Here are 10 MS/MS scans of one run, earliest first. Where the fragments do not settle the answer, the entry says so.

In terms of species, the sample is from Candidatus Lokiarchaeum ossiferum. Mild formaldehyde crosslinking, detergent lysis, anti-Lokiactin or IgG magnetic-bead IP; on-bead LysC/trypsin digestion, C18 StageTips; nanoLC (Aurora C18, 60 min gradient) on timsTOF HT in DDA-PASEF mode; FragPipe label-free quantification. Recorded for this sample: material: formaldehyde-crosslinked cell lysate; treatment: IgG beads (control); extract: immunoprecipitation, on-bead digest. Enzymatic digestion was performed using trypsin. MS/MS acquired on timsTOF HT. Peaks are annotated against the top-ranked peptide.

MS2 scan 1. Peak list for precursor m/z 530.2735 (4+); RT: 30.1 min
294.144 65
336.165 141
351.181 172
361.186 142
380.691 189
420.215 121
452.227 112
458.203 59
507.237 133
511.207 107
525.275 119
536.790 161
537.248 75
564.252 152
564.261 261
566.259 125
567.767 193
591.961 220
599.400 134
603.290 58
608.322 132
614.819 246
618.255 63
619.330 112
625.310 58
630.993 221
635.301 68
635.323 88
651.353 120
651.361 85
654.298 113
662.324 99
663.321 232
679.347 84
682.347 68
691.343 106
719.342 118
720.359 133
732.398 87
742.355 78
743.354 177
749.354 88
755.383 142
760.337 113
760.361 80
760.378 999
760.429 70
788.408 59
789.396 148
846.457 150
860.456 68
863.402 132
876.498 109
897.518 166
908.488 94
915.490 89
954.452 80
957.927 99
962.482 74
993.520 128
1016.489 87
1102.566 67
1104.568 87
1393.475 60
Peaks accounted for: 507.237 [y5], 564.252 [y6], 663.321 [y7], 760.378 [y8], 380.691 [y8²⁺], 954.452 [y10], 619.330 [y13²⁺], 691.343 [y15²⁺], 788.408 [y17²⁺], 742.355 [y8-H2O], 743.354 [y8-NH3], 682.347 [y15-H2O²⁺], 525.275 [b5-H2O], 662.324 [b6-H2O], 719.342 [b7-H2O], 863.402 [b9-H2O], 452.227 [int TNVH], 458.203 [int PVGCT]
Possible sequences:
- EVTNVHGSGIGLGHPVGCTGAR: probable, 90%
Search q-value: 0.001
Protein: 3-ketoacyl-CoA thiolase (NEF87_001581, A0ABY6HP46)
Measured neutral mass: 2117.065 Da
Residues the ladder does not order: E1-V5, H6-G7, S8-G9, I10-L12, G13-H14, C18-R22

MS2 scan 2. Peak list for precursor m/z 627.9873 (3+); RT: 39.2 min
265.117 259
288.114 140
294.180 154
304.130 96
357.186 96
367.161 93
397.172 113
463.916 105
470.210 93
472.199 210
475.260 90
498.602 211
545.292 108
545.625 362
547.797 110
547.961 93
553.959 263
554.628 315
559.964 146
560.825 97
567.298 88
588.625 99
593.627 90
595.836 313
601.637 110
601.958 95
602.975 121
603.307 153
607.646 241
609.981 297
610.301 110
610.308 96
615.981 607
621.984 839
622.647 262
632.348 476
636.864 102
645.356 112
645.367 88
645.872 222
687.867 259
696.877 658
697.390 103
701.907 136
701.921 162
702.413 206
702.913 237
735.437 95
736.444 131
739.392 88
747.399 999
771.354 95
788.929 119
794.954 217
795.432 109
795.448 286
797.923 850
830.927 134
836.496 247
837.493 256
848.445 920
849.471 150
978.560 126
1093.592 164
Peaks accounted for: 294.180 [y2], 735.437 [y6], 836.496 [y7], 978.560 [y9], 1093.592 [y10], 632.348 [y12²⁺], 696.877 [y13²⁺], 747.399 [y14²⁺], 797.923 [y15²⁺], 848.445 [y16²⁺], 288.114 [b3], 687.867 [y13-H2O²⁺], 788.929 [y15-H2O²⁺], 472.199 [b5-H2O], 771.354 [b8-H2O], 621.984 [precursor-H2O³⁺], 837.493 [y7 iso1]
Possible sequences:
- GETTTEAVDAATAEK[+14.0157]VFK: possible, 50%
- GETTTEAVDAATAE[+14.0157]KVFK: unlikely, 35%
Protein: Immunoglobulin G-binding protein G (spg, P06654)
Measured neutral mass: 1880.940 Da

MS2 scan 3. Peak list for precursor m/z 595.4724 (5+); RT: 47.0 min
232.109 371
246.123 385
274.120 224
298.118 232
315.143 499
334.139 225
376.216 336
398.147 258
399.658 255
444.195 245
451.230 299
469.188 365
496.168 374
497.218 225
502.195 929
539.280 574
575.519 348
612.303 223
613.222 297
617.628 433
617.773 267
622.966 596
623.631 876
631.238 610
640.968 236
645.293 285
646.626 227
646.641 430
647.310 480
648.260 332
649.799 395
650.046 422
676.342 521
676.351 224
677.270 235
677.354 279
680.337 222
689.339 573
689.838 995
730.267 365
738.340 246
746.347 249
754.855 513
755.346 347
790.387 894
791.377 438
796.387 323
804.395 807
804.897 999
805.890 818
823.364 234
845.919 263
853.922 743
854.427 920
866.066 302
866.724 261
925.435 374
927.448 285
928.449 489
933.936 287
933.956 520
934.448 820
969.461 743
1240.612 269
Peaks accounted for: 376.216 [y3], 539.280 [y4], 676.342 [y5], 790.387 [y6], 927.448 [y7], 1240.612 [y10], 689.339 [y11²⁺], 754.855 [y12²⁺], 804.395 [y13²⁺], 444.195 [b3], 645.293 [b16³⁺], 866.724 [b21³⁺], 612.303 [y10-NH3²⁺], 680.337 [y11-H2O²⁺], 746.347 [y12-NH3²⁺], 298.118 [b2-H2O], 451.230 [int HEAL], 469.188 [int MHEA], 497.218 [int VMHE], 804.897 [y13²⁺ iso1]
Possible sequences:
- EWQRGDVFTC[+57.0215]SVMHEALHNHYTQK: probable, 90%
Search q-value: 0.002
Measured neutral mass: 2972.326 Da
Residues the ladder does not order: E1-Q3, R4-S11, E15-A16, T22-K24

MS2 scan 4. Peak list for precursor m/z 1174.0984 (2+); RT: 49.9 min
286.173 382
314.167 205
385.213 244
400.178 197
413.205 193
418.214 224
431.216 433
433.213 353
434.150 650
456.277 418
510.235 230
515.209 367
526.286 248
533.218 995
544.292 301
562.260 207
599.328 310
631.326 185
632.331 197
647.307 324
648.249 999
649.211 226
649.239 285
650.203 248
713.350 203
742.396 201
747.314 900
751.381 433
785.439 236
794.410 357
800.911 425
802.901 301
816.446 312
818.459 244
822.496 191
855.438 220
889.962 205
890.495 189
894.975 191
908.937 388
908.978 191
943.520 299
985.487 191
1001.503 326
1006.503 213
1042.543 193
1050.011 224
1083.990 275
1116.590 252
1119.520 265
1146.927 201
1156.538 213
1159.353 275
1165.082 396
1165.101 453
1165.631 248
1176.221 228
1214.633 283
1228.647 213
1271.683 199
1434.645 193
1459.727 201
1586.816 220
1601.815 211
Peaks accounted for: no assignments
Possible sequences: unidentified
Measured neutral mass: 2346.182 Da

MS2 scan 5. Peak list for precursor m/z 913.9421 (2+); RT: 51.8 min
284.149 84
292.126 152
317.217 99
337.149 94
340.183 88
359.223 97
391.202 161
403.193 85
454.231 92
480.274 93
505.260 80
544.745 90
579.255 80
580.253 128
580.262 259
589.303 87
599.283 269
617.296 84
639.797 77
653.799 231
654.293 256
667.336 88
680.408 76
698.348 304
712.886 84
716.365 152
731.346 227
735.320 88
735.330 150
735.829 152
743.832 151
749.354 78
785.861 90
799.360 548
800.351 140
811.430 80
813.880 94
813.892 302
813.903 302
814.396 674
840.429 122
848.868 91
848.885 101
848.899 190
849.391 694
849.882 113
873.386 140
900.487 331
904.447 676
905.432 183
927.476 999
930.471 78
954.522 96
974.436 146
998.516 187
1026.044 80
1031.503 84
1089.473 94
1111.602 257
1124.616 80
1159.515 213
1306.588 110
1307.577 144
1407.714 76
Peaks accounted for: 317.217 [y3], 480.274 [y4], 680.408 [y6], 840.429 [y7], 904.447 [precursor-H2O²⁺]
Possible sequences:
- GTEDN[+0.9840]GQGLIC[+57.0215]SLYGLK selected as M+1: possible, 45%
- GTEDNGQGLIC[+57.0215]SLYGLK selected as M+2: unlikely, 5%
Measured neutral mass: 1825.870 Da (M+1 peak)

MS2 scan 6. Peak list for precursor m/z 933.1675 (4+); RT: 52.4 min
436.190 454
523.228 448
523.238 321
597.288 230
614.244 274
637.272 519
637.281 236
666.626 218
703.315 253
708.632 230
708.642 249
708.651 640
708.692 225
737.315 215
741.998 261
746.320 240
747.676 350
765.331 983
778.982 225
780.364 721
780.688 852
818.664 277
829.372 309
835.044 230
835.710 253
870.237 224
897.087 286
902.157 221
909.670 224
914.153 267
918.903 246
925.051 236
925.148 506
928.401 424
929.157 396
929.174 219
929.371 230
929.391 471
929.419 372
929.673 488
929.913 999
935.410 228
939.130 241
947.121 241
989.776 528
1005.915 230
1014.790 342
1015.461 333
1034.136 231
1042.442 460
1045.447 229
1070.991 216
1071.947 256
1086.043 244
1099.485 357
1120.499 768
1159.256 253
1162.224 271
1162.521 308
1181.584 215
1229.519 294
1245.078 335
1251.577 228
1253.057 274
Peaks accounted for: 436.190 [y3], 523.228 [y4], 637.272 [y5], 765.331 [y6], 928.401 [y7], 1042.442 [y8], 1120.499 [b21²⁺], 780.364 [b22³⁺], 1251.577 [b23²⁺], 737.315 [y11-NH3²⁺]
Possible sequences:
- M[+15.9949]YFLTAHHC[+57.0215]GM[+15.9949]GTASTAASIVVYWNYQNSTC[+57.0215]R: unlikely, 20%
- MYFLTAH[+15.9949]HC[+57.0215]GM[+15.9949]GTASTAASIVVYWNYQNSTC[+57.0215]R: unlikely, 5%
- MYFLTAHH[+15.9949]C[+57.0215]GM[+15.9949]GTASTAASIVVYWNYQNSTC[+57.0215]R: unlikely, 5%
Measured neutral mass: 3728.641 Da

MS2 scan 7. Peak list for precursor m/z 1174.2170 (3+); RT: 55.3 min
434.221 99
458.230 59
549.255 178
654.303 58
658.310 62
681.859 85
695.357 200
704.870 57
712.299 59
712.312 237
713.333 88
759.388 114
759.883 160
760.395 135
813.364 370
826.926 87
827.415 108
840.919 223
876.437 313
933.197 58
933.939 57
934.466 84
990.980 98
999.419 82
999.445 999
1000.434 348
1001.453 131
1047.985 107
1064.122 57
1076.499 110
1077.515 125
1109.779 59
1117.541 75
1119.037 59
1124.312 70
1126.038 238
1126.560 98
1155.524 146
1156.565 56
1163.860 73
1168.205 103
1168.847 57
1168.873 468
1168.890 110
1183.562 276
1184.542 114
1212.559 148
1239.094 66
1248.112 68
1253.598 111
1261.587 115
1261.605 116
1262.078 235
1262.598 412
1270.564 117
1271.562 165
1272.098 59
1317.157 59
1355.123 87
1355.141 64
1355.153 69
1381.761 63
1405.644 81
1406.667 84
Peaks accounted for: 695.357 [y6], 1183.562 [b12], 1270.564 [b13], 1271.562 [b13 iso1]
Possible sequences:
- TAGRRGSGHSESSDSEVHSGVSHTHSGHTYGQAR selected as M+2: possible, 60%
Measured neutral mass: 3519.629 Da (M+2 peak)

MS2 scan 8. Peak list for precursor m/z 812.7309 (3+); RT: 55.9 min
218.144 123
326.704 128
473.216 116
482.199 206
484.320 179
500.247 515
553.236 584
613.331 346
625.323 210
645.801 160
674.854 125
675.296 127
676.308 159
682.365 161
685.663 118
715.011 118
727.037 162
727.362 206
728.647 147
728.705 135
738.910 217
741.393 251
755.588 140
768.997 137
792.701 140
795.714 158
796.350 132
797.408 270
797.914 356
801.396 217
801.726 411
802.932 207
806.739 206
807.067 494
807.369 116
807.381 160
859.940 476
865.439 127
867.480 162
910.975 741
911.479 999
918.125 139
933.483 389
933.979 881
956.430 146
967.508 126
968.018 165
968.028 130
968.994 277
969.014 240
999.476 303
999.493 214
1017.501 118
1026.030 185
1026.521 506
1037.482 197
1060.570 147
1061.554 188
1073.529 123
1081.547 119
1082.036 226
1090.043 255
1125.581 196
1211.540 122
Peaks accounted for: 675.296 [y5], 999.493 [y8], 500.247 [y8²⁺], 625.323 [y10²⁺], 802.932 [y13²⁺], 859.940 [y14²⁺], 933.483 [y15²⁺], 968.994 [y16²⁺], 1026.030 [y17²⁺], 1090.043 [y18²⁺], 727.037 [y18³⁺], 1017.501 [y17-NH3²⁺], 1081.547 [y18-NH3²⁺], 482.199 [b4-H2O], 553.236 [b5-H2O], 806.739 [precursor-H2O³⁺], 807.067 [precursor-NH3³⁺]
Possible sequences:
- EQQNAFNEILHLPNLNEEQR: possible, 40%
Measured neutral mass: 2435.171 Da

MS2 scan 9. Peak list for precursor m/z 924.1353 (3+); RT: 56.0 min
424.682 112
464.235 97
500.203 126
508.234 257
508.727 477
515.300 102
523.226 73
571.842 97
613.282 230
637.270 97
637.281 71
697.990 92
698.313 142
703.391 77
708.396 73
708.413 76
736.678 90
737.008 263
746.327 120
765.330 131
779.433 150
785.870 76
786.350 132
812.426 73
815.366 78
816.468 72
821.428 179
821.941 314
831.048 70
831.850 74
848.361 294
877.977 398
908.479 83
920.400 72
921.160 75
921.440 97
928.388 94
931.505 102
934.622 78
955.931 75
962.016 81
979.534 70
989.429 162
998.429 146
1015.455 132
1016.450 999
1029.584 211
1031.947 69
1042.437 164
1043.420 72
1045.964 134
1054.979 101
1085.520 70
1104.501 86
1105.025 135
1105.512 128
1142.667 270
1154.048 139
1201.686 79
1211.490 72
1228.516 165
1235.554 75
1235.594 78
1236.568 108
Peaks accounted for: 848.361 [y8], 424.682 [y8²⁺], 1016.450 [y10], 508.727 [y10²⁺], 786.350 [y15²⁺], 703.391 [b6], 816.468 [b7], 1029.584 [b9], 515.300 [b9²⁺], 1142.667 [b10], 571.842 [b10²⁺], 821.428 [b15²⁺], 877.977 [b16²⁺], 962.016 [b18²⁺], 998.429 [y10-H2O], 812.426 [b15-H2O²⁺]
Possible sequences:
- RFTANIINVIGPETDIPAPDMN[+0.9840]TGGR: likely, 75%
Measured neutral mass: 2769.384 Da

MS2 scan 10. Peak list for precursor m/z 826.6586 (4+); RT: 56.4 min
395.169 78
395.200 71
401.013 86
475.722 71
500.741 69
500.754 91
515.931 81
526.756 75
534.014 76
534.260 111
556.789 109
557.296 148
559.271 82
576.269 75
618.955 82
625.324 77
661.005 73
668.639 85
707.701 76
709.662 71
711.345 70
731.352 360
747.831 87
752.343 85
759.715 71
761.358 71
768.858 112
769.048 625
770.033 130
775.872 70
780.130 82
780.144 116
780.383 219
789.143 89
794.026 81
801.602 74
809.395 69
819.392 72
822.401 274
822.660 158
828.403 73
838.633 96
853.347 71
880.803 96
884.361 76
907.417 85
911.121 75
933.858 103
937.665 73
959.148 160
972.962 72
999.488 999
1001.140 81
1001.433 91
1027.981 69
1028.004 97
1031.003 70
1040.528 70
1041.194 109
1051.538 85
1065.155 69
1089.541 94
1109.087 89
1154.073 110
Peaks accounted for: 999.488 [y8], 556.789 [y9²⁺], 625.324 [y10²⁺], 959.148 [y23³⁺], 780.144 [y25⁴⁺], 576.269 [b5], 819.392 [b7], 768.858 [b13²⁺], 1028.004 [b17²⁺], 731.352 [b18³⁺], 769.048 [b19³⁺], 1001.140 [b25³⁺], 822.401 [precursor-NH3⁴⁺]
Possible sequences:
- ADNKFN[+0.9840]KEQQNAFYEILHLPNLNEEQR: unlikely, 15%
- ADN[+0.9840]KFNKEQQNAFYEILHLPNLNEEQR: unlikely, 10%
- ADNKFNKEQQN[+0.9840]AFYEILHLPNLNEEQR: unlikely, 10%
Measured neutral mass: 3302.605 Da